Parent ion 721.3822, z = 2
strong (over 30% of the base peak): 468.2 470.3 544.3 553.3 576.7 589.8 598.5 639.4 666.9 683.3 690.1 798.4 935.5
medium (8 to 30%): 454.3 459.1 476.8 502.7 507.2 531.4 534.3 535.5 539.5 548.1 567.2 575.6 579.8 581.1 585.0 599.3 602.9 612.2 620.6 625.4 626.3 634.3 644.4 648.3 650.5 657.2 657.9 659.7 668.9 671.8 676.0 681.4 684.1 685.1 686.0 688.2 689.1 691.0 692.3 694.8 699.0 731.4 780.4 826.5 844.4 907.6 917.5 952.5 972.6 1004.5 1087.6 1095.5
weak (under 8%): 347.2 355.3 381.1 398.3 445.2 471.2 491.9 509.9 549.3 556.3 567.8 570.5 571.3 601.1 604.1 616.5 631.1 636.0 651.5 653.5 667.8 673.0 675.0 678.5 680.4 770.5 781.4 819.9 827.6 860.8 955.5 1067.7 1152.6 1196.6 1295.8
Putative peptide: VVRDQISHC(cam)TVK, 99%
Modifications: carbamidomethylation on C9 | Formula: C60H104N20O19S | Calculated mass: 1440.7507 Da | Mass error: -0.6 ppm | Explained intensity: 24% | Bonds covered: 9 of 11 | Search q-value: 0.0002 | Measured neutral mass: 1440.750 Da
Ion assignments:
347.2	y3+
355.3	b3+
468.2	b8++
470.3	b4+
471.2	b4+ isotope
507.2	y4+
544.3	y9++
644.4	y5+
671.8	y11++
731.4	y6+
770.5	a7+
780.4	b7-H2O+
798.4	b7+
844.4	y7+
917.5	b8-H2O+
935.5	b8+
955.5	y8-NH3+
1087.6	y9+
1095.5	b9+
1196.6	b10+

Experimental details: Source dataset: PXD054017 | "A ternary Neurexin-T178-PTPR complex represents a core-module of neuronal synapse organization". Organisms in this study: Mus musculus and Rattus norvegicus. The sample: material: brain membrane fraction; treatment: affinity purification with anti-GBRG2; method: Orbitrap Elite, CID top10. Digest: trypsin. Fragment tolerance: 0.5 m/z.